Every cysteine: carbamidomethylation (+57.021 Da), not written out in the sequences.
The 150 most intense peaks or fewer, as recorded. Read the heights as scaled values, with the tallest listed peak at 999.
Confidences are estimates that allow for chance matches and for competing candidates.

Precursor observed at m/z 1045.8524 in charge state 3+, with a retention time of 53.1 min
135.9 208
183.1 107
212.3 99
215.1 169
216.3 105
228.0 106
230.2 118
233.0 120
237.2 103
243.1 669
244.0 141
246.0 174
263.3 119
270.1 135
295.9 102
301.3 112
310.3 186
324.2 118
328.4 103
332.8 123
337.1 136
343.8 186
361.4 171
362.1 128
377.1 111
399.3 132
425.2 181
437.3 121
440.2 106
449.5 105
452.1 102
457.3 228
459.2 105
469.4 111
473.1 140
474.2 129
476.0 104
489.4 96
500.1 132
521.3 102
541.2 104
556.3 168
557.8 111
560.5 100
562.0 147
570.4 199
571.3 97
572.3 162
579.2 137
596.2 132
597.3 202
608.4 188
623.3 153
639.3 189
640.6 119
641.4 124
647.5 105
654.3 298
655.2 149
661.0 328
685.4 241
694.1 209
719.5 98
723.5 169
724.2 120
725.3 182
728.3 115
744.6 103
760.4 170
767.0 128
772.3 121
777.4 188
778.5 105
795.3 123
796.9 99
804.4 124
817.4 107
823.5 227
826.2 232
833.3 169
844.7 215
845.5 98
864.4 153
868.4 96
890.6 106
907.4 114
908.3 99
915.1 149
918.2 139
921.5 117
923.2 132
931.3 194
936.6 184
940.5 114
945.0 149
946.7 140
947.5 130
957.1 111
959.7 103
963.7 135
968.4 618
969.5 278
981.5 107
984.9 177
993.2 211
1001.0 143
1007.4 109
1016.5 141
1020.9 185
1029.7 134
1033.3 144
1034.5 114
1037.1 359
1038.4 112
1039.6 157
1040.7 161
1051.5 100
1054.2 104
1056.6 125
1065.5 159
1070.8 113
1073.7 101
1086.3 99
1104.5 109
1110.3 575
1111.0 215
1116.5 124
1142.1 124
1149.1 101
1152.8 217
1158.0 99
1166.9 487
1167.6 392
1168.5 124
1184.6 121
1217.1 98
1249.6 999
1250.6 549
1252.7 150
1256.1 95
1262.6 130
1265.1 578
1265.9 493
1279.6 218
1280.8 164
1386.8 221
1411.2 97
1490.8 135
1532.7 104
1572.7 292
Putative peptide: IEYSDPVLFLDTGIWHPLAPTMYDDVK [99%]
Calculated mass: 3134.5311 Da | Precursor mass error: +1.4 ppm | Intensity explained: 23% | Bond coverage: 10 of 26 | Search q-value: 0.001 | Neutral mass: 3134.535 Da | Order taken from the database: I1-E2, Y3-D5, P6-V7, F9-I14, P17-A19, P20-M22, Y23-D24, D25-K27
Labelled peaks:
215.1 a(2)
243.1 b(2)
361.4 y(3)
639.3 y(5)
804.4 b(7)
968.4 y(8)
969.5 y(8)+i
1110.3 y(19)²⁺
1166.9 y(20)²⁺
1249.6 y(11)
1250.6 y(11)+i
1265.1 y(22)²⁺
1386.8 y(12)
1572.7 y(13)

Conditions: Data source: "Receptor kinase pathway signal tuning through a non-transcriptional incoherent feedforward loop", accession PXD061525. Source organism: Arabidopsis thaliana. Sample details: treatment: CLE45 peptide; material: roots; dose: 20 nM; time: 3 h treatment; extract: anti-GFP immunoprecipitate, gel lane 15-250 kDa. The digestion used trypsin. Acquired on Orbitrap Fusion. Expect fragment mass errors of up to 0.5 m/z.